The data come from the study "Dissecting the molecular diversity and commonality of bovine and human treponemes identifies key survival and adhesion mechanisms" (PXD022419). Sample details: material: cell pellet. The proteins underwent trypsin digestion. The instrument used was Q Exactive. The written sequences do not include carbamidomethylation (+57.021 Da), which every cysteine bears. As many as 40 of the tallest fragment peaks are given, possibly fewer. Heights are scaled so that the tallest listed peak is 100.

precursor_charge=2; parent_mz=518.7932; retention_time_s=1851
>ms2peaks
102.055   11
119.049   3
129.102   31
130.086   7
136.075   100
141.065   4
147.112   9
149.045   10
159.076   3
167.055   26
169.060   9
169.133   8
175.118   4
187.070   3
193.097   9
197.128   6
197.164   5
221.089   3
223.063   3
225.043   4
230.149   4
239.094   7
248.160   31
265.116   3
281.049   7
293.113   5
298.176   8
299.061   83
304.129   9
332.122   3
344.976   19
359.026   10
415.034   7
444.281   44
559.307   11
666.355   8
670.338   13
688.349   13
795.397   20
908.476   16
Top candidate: KIEIQYSR - 99%
Mods: none; Calculated mass: 1035.5713 Da; Mass error: +0.5 ppm; Intensity explained: 29%; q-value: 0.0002; Source protein: Chaperone protein DnaJ (dnaJ, A0AA87TFE9); Location: 153-160; Precursor neutral mass: 1035.572 Da; Residues whose order the peaks leave open: I4-S7
Ion assignments:
| m/z | ion |
|---|---|
| 175.12 | y1 +R |
| 666.36 | y5 |
| 795.40 | y6 +E |
| 908.48 | y7 +I |
| 298.18 | b5-NH3++ |
| 102.06 | imm(E) |
| 136.08 | imm(Y) |